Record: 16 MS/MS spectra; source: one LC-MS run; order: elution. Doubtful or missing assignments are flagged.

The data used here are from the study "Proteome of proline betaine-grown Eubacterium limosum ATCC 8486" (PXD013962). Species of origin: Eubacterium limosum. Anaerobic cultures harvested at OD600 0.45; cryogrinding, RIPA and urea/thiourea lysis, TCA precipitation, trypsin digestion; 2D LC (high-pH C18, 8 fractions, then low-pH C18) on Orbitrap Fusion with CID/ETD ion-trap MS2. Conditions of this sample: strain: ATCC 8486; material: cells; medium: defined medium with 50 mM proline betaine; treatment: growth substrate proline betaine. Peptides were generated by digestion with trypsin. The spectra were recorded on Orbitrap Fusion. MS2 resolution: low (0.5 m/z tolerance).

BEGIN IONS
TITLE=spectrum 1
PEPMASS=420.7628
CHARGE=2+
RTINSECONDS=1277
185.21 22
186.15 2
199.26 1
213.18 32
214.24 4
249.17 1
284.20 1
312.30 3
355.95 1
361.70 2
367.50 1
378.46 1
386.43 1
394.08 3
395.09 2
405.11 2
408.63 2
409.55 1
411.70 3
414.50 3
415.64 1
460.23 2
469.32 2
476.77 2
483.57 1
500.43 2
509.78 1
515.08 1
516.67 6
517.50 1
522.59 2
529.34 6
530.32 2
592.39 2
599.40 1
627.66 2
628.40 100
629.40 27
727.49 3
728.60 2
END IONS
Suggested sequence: IVVDAPVK (possible, 55%) / IVVPVEGK (unlikely, 10%)
The evidence is split between these peptides.
Fragment ions, assuming the first:
529.34,y5
628.40,y6
727.49,y7
213.18,b2
312.30,b3
185.21,a2
411.70,precursor-H2O^2+
530.32,y5 isotope
629.40,y6 isotope
728.60,y7 isotope

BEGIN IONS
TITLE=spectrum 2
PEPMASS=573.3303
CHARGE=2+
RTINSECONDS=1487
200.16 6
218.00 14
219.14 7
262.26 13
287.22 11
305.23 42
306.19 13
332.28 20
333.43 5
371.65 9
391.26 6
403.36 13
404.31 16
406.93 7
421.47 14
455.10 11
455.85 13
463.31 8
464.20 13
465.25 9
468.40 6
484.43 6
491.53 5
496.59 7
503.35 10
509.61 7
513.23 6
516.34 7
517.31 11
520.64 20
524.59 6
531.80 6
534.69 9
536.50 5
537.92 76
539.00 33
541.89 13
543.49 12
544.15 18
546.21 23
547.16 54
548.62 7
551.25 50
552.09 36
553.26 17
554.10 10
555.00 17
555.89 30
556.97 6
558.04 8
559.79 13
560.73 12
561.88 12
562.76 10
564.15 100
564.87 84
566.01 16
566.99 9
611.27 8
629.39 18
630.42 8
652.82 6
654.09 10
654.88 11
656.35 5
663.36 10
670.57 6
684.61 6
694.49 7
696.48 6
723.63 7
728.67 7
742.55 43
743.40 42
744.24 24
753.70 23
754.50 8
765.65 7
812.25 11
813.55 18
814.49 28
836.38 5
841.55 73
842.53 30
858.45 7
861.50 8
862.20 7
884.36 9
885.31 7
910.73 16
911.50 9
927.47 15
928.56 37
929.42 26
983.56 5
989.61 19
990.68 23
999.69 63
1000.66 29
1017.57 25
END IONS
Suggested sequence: RPMMLLVSAK (probable, 90%)
Fragment ions:
305.23,y3
404.31,y4
517.31,y5
989.61,y9
516.34,b4
629.39,b5
742.55,b6
841.55,b7
928.56,b8
999.69,b9
200.16,y2-H2O
287.22,y3-H2O
813.55,a7
564.15,precursor-H2O^2+
842.53,b7 isotope
929.42,b8 isotope
1000.66,b9 isotope

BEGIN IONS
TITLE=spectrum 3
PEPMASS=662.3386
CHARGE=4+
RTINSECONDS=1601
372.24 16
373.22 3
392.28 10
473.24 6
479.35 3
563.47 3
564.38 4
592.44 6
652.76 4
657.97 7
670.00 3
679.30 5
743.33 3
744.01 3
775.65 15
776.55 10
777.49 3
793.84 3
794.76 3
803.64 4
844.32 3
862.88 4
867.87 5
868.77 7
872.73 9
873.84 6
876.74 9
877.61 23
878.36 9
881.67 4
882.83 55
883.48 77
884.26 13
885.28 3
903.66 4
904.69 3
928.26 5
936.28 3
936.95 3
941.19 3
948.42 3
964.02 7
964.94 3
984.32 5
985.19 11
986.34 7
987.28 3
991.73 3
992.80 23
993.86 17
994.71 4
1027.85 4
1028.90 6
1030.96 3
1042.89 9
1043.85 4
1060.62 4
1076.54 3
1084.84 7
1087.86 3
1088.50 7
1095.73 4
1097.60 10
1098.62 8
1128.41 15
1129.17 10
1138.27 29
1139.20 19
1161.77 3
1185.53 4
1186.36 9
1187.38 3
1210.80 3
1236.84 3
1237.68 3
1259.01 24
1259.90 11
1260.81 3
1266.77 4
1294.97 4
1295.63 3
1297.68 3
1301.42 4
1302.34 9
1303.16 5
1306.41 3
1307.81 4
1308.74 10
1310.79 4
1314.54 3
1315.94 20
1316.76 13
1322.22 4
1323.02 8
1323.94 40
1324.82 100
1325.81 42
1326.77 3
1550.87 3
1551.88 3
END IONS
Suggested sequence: no peptide assigned

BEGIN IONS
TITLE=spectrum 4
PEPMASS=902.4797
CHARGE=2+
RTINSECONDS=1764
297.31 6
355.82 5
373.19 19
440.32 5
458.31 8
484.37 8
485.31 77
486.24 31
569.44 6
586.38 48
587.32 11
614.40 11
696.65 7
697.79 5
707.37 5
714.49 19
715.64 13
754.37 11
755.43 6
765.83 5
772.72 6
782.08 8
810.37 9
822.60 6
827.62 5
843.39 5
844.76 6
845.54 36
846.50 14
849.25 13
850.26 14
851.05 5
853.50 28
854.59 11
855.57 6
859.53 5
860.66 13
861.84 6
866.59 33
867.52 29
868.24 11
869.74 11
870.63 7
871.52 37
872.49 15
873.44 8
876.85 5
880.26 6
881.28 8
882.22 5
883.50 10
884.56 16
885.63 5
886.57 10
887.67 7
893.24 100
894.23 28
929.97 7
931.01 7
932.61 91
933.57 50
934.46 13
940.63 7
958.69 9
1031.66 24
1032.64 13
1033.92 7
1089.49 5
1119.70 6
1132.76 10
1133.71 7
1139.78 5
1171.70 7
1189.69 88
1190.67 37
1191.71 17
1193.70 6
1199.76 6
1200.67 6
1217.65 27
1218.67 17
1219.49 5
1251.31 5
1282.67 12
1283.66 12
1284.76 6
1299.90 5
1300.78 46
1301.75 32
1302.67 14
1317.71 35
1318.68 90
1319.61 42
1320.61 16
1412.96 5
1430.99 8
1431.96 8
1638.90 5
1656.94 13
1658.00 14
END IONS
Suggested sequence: unassigned

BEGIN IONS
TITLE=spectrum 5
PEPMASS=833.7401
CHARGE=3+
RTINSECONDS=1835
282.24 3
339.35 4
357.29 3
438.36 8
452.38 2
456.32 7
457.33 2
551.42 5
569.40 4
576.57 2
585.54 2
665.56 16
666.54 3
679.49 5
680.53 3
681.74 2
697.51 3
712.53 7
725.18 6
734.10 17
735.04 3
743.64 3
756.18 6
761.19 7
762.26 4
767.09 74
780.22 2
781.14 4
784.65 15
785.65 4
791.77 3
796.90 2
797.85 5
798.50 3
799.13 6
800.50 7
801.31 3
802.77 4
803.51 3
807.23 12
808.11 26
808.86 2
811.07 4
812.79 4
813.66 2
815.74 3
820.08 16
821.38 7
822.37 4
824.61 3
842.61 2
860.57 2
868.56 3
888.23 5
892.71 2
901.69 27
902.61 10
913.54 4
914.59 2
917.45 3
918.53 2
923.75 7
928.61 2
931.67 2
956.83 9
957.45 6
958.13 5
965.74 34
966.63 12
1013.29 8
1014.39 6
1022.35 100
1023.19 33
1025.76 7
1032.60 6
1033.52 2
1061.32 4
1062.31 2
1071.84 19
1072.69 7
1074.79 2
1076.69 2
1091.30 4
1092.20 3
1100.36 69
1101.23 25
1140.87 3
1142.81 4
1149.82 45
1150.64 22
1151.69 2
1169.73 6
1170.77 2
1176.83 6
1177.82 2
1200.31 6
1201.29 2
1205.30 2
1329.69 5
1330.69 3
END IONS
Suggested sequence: no peptide assigned

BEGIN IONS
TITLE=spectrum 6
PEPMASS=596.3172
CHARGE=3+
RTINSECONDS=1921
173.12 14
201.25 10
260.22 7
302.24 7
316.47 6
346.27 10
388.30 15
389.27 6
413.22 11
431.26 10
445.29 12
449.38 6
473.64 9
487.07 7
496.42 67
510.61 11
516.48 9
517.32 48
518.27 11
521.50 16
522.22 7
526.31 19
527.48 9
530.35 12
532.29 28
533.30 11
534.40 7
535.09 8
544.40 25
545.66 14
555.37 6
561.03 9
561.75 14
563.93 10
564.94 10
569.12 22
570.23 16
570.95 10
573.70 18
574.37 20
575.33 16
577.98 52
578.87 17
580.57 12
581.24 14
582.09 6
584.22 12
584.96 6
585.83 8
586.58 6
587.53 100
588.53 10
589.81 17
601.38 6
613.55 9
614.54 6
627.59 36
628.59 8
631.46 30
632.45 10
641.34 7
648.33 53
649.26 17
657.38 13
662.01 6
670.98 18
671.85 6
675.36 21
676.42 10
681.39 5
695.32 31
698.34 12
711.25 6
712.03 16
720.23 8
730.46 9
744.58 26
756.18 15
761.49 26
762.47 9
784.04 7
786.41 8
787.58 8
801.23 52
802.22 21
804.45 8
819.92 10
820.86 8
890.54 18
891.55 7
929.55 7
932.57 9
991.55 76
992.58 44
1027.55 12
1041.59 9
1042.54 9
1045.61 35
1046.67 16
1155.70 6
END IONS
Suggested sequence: no reliable match

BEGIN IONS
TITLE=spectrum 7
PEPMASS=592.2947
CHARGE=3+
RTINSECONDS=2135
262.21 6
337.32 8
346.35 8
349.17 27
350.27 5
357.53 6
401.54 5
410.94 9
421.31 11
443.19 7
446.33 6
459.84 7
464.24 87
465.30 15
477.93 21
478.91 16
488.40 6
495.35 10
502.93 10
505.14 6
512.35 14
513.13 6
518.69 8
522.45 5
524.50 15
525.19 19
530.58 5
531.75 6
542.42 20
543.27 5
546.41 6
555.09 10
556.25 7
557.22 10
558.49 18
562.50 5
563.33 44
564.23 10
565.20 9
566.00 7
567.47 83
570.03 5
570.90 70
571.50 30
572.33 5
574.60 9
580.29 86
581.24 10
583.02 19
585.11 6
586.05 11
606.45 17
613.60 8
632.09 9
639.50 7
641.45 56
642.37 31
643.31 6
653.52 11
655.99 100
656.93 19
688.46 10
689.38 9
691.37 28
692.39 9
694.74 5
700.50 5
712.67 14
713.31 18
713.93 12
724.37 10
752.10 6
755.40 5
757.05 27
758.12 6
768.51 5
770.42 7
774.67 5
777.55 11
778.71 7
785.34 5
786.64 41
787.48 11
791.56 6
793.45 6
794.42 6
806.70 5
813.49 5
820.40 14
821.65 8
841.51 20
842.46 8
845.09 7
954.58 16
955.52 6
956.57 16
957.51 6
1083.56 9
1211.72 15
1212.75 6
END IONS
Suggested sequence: no confident match

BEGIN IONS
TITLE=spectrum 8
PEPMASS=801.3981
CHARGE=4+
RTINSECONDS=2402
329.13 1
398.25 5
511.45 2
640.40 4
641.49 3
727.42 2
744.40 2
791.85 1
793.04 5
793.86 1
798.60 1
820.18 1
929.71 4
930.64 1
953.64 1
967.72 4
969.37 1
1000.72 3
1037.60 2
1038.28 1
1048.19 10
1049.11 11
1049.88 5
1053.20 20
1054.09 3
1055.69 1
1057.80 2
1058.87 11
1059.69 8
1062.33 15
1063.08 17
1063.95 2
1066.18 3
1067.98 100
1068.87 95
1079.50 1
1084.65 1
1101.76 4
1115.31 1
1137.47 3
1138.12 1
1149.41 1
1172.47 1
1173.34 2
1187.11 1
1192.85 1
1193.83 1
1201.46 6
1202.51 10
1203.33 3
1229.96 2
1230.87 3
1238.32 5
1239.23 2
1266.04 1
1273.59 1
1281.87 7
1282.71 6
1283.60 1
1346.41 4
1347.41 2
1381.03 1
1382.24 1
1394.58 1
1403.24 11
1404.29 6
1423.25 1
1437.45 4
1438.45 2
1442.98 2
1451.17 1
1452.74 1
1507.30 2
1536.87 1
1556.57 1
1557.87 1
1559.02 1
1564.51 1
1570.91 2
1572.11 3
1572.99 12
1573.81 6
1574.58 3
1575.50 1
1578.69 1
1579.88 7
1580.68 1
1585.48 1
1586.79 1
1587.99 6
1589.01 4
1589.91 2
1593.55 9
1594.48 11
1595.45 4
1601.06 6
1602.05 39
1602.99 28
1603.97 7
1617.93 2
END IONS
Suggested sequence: none found

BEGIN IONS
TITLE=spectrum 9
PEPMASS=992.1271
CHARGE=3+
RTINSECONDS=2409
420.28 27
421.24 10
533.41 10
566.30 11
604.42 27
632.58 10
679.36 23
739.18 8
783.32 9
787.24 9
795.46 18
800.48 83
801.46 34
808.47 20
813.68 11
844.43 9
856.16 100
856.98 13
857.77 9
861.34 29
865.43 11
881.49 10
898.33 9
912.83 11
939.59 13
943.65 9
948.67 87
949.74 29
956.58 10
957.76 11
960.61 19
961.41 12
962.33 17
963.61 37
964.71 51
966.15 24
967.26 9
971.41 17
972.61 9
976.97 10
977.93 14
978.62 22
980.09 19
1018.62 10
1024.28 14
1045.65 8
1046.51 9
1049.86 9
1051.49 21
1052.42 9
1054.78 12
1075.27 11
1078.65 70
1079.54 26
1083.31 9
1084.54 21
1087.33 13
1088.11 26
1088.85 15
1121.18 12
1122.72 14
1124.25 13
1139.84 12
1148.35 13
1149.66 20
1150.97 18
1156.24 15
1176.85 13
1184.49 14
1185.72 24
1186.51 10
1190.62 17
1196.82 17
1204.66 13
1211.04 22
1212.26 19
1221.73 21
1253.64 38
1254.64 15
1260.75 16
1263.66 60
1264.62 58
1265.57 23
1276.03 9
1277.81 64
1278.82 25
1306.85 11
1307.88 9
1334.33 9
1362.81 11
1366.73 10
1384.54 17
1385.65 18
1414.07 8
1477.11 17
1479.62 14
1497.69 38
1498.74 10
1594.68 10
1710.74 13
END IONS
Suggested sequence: no peptide assigned

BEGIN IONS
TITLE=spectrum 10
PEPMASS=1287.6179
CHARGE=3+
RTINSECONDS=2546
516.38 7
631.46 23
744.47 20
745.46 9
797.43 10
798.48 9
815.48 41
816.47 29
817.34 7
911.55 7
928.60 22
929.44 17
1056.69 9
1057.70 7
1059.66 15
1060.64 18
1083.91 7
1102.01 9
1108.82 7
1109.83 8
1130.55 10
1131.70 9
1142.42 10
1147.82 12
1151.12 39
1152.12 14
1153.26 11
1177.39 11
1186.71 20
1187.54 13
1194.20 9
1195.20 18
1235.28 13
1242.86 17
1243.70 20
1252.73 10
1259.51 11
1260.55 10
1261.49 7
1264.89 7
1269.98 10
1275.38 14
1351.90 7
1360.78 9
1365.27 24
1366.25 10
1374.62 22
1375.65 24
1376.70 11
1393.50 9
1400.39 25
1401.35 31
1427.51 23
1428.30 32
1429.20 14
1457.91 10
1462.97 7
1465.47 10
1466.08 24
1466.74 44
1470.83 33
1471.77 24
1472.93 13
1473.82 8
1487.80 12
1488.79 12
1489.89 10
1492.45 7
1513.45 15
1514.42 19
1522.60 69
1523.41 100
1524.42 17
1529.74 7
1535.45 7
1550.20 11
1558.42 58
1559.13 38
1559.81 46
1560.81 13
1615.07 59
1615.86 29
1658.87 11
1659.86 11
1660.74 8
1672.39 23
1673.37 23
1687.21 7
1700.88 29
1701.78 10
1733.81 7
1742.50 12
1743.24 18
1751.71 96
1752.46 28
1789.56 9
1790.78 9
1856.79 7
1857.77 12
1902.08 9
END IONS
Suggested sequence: unknown

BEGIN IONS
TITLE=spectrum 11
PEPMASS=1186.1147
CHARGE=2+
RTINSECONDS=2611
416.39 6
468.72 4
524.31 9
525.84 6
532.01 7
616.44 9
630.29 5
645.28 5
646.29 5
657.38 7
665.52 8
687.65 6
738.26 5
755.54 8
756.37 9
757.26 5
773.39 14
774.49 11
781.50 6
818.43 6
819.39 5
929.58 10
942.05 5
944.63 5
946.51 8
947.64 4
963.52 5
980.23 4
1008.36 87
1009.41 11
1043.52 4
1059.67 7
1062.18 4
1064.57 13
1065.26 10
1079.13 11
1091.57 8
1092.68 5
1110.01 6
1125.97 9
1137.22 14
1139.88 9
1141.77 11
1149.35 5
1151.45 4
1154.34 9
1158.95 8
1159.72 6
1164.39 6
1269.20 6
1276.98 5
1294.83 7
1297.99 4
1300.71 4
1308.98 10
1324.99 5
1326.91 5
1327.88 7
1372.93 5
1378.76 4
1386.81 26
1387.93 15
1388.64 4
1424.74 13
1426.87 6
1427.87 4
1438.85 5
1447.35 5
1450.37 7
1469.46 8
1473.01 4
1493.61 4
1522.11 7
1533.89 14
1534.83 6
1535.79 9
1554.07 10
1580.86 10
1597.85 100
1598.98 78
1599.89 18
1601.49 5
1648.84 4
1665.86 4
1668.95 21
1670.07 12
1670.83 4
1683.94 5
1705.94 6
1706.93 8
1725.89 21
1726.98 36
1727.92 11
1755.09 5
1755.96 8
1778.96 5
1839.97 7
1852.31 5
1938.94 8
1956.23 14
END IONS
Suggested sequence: none found

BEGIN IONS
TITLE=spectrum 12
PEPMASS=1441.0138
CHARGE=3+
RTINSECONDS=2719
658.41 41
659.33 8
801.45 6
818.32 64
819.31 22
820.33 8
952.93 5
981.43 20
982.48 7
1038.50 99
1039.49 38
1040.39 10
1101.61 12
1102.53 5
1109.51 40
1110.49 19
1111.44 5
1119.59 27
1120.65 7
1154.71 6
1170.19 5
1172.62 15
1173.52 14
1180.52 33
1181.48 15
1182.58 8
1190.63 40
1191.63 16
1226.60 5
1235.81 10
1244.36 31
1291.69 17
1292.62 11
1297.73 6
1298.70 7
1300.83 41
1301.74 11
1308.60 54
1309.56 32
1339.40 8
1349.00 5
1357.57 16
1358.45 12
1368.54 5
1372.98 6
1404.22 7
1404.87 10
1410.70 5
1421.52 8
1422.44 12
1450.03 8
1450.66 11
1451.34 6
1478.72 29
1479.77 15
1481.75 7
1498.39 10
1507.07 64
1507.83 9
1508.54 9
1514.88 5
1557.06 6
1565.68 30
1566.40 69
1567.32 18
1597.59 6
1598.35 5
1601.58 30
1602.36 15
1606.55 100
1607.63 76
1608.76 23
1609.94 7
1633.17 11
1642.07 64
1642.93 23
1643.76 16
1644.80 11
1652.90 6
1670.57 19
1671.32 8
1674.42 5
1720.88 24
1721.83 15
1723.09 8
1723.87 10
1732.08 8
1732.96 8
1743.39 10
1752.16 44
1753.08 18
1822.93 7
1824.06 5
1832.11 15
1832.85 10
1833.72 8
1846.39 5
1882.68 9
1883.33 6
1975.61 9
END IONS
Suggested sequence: none found

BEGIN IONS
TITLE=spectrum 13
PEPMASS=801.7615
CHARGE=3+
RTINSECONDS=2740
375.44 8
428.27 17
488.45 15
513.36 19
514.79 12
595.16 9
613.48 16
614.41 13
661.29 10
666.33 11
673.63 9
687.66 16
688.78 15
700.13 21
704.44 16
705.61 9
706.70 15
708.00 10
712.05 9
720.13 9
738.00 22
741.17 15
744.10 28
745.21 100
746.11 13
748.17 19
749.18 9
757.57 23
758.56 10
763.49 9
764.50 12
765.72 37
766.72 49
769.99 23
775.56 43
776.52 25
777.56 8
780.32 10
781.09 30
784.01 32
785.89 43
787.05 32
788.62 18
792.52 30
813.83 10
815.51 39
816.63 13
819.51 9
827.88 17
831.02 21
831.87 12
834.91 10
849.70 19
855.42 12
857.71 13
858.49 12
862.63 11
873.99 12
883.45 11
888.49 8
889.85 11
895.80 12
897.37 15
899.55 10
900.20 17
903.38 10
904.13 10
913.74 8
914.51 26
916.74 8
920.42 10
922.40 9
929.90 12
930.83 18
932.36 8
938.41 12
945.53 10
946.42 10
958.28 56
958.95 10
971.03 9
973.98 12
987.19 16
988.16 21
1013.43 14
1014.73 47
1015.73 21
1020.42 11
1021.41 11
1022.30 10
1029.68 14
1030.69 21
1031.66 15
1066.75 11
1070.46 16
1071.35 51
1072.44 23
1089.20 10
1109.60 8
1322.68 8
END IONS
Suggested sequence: no reliable match

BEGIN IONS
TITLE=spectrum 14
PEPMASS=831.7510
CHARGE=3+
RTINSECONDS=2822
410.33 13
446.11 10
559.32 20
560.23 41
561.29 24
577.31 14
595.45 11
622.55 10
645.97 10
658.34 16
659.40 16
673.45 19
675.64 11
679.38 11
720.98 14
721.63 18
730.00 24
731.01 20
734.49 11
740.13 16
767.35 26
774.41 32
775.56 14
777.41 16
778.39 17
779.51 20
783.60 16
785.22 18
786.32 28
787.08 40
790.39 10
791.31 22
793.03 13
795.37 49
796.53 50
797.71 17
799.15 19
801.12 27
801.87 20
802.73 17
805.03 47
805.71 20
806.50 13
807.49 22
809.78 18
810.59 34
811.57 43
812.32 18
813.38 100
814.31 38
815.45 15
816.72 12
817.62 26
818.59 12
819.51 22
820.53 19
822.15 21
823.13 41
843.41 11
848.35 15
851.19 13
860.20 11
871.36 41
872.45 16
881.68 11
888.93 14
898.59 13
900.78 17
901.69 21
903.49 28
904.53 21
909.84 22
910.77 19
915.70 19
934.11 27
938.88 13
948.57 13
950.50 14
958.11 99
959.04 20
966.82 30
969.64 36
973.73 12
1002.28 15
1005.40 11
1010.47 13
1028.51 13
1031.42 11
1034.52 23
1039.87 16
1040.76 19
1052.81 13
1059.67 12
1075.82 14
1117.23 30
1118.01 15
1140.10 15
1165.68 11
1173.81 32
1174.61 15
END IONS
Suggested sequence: none found

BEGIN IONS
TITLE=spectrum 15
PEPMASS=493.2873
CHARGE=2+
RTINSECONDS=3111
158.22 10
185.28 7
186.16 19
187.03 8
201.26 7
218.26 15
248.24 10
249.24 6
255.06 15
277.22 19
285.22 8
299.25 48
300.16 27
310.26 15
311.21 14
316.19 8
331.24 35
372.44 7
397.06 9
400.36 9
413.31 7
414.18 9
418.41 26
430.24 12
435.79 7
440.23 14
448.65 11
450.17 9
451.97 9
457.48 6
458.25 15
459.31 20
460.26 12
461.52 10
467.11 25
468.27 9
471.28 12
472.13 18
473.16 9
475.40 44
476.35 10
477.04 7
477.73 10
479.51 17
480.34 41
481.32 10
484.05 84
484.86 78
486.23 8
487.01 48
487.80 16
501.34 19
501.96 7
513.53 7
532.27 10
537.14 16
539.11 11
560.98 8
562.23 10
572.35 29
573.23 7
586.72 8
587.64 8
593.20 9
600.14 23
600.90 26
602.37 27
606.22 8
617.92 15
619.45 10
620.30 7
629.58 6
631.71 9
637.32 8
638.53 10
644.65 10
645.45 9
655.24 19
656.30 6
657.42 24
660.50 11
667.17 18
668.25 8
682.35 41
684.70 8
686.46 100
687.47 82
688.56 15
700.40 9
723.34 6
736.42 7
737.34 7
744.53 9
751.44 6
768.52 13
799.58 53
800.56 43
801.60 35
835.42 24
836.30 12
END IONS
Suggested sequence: unidentified

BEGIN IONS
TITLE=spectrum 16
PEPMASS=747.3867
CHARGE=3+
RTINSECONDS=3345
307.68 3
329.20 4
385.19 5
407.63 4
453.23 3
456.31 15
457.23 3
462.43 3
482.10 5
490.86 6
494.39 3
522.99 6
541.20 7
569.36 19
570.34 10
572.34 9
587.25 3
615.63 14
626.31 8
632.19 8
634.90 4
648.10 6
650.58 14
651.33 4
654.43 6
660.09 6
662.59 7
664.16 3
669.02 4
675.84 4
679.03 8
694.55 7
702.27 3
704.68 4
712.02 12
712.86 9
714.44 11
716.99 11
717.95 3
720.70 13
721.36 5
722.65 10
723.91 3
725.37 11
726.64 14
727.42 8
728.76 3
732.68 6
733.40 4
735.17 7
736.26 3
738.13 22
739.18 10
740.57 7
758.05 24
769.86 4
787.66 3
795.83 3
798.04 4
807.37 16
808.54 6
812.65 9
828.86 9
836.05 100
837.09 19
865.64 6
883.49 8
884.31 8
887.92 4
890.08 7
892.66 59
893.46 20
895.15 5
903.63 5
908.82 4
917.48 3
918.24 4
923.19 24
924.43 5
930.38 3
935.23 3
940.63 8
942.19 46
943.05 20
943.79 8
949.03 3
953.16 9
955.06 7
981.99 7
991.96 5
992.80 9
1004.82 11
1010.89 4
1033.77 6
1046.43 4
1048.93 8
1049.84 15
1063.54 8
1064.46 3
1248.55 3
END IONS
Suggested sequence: no peptide assigned